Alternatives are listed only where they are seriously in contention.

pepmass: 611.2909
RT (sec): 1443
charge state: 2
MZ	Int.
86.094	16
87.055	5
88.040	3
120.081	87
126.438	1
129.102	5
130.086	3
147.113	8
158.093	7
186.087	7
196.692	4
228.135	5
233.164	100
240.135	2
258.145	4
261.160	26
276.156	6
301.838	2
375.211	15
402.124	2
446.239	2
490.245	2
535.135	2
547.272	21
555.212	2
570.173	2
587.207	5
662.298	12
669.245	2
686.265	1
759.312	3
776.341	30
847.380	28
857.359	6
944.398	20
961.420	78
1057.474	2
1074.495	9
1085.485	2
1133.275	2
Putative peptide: FLNANDGDVEK
Confidence: confident, 99%
PTMs: none
Calculated mass: 1220.5673 Da
Precursor mass error: -0.1 ppm
Cleavages seen: 9 of 10
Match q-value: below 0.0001
Protein's organism: Sordaria macrospora
Order not shown by the fragments: D8-V9
Fragment ions: 86.094 is immonium L/I | 87.055 is immonium N | 88.040 is immonium D | 120.081 is immonium F | 129.102 is y1-H2O | 130.086 is y1-NH3 | 147.113 is y1 | 158.093 is NA-CO internal | 186.087 is NA internal | 228.135 is LN internal | 233.164 is a2 | 258.145 is y2-H2O | 261.160 is b2 | 276.156 is y2 | 402.124 is NDGD internal | 446.239 is b4 | 490.245 is y4 | 547.272 is y5 | 662.298 is y6 | 759.312 is y7-NH3 | 776.341 is y7 | 847.380 is y8 | 944.398 is y9-NH3 | 961.420 is y9 | 1074.495 is y10

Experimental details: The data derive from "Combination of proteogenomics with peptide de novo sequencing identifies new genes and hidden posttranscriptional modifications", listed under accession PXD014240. Taxon: Sordaria macrospora. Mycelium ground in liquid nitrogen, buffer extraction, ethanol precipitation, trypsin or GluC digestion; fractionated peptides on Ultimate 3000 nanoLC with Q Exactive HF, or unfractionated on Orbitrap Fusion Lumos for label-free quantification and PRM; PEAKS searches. Experimental condition: strain: R19027 (wild type); genotype: wild type; genome: PRJNA391581; material: mycelium; time: 7 days; medium: BMM liquid medium; method: trypsin digestion, pH 8. Digestion of the proteins employed trypsin.